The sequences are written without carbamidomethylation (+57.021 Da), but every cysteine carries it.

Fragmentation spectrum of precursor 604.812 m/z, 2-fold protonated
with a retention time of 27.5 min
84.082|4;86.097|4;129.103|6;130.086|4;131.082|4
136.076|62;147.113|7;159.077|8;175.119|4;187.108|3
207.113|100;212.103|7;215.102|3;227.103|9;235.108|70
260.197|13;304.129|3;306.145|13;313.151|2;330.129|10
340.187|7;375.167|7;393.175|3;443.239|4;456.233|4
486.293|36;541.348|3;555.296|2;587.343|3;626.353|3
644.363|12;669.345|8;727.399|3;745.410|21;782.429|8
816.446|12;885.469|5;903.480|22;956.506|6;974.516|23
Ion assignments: Imm-K-NH3 at 84.082; Imm-L/I at 86.097; y1-H2O at 129.103; y1-NH3 at 130.086; internal AS-CO at 131.082; Imm-Y at 136.076; y1 at 147.113; internal AS at 159.077; a2 at 207.113; internal PE at 227.103; b2 at 235.108; y2 at 260.197; b3 at 306.145; internal PEI at 340.187; b4-H2O at 375.167; b4 at 393.175; y9-H2O 2+ at 443.239; y4 at 486.293; y5 at 587.343; y6-H2O at 626.353; y6 at 644.363; y7-H2O at 727.399; y7 at 745.410; y8 at 816.446; y9-H2O at 885.469; y9 at 903.480; y10-H2O at 956.506; y10 at 974.516
Peptide call: AYASATGTPEIK
Posterior probability: 0.99
Modified residues: none
Formula: C53H85N13O19
Calculated mass: 1207.6085 Da
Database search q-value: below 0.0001
Source protein: ATP-binding protein (Pden_2566, A1B559)
Species: Paracoccus denitrificans
Neutral mass: 1207.609 Da
Order not shown by the fragments: A1-Y2, P9-E10

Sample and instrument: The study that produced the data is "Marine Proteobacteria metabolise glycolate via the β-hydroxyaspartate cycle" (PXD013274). Organism of origin: Paracoccus denitrificans PD1222. Sample conditions: strain: PD1222; material: cells; time: mid-exponential phase; extract: SDS lysate, tryptic peptides (SP3). Protease used: trypsin. The mass spectrometer was Q Exactive.